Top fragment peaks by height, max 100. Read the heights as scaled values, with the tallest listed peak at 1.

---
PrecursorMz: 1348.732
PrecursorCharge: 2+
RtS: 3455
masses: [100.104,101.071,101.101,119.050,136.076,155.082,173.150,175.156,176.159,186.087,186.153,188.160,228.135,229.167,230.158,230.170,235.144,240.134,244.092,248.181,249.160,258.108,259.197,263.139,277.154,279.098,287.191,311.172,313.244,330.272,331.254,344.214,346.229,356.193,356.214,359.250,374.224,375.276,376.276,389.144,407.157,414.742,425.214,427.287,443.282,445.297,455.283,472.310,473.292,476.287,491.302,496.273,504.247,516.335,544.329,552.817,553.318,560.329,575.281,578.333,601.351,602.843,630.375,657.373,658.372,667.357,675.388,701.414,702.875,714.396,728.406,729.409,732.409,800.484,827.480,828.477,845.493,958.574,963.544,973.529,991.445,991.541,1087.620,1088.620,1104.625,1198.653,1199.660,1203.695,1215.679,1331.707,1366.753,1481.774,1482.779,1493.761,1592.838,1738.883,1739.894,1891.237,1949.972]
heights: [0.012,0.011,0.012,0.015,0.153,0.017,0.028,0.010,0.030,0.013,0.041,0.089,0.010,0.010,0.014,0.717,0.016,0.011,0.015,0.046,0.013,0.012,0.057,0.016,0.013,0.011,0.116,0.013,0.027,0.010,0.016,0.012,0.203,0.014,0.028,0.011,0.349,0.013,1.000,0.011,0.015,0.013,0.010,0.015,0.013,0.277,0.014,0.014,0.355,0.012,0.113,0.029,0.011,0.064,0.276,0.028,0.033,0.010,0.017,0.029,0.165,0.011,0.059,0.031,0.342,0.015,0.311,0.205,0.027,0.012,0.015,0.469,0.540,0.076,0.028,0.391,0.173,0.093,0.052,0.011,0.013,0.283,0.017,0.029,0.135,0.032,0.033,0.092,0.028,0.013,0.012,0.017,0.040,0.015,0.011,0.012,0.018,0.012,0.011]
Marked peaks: {"376.276": "y1", "491.302": "y2", "578.333": "y3", "675.388": "y4", "732.409": "y5", "845.493": "y6", "958.574": "y7", "1087.620": "y8", "1215.679": "y9", "1493.761": "y11", "1592.838": "y12", "287.191": "b1", "374.224": "b2", "473.292": "b3", "544.329": "b4", "601.351": "b5", "658.372": "b6", "729.409": "b7", "828.477": "b8", "991.541": "b9", "1104.625": "b10", "1203.695": "b11", "1366.753": "b12", "1481.774": "b13", "1738.883": "b15", "359.250": "y1-NH3", "560.329": "y3-H2O", "657.373": "y4-H2O", "714.396": "y5-H2O", "827.480": "y6-H2O", "1198.653": "y9-NH3", "356.214": "b2-H2O", "455.283": "b3-H2O", "973.529": "b9-H2O", "259.197": "a1", "346.229": "a2", "445.297": "a3", "516.335": "a4", "630.375": "a6", "701.414": "a7", "800.484": "a8", "963.544": "a9", "155.082": "internal GP", "186.087": "internal AGG", "228.135": "internal VAG", "235.144": "internal VY-CO", "244.092": "internal DQ", "249.160": "internal YL-CO", "258.108": "internal QE", "263.139": "internal VY", "277.154": "internal YL", "279.098": "internal YD", "407.157": "internal YDQ", "101.071": "imm Q", "136.076": "imm Y", "230.170": "tag ion", "1199.660": "y9-NH3 isotope", "1739.894": "b15 isotope"}
Assignment: [TMT6plex]-GSVAGGAVYLVYDQELLGPSDK[TMT6plex], 99%
Mods: a TMT 6/10/11-plex tag on the N-terminus and a TMT 6/10/11-plex tag on K22 | Chemical formula: C116[13C]8H196N26[15N]2O38 | Theoretical neutral mass: 2695.4474 Da | Explained intensity: 90% | Backbone bonds with an ion: 21 of 21 | Species: Mus musculus | Residues the ladder does not order: none

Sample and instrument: Species sampled: Mus musculus. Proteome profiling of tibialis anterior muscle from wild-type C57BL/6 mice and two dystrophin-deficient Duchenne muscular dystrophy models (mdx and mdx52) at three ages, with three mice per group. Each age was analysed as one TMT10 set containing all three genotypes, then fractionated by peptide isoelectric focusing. Experimental condition: strain: C57BL/6 background; material: tibialis anterior muscle; health: mixed: healthy and Duchenne muscular dystrophy models; time: 16 weeks of age; multiplexed genotypes: wild type, mdx, mdx52 (3 mice each); fraction: IEF fraction 23. The sample was digested using trypsin. Fragmentation was carried out by HCD, with Q Exactive as the instrument.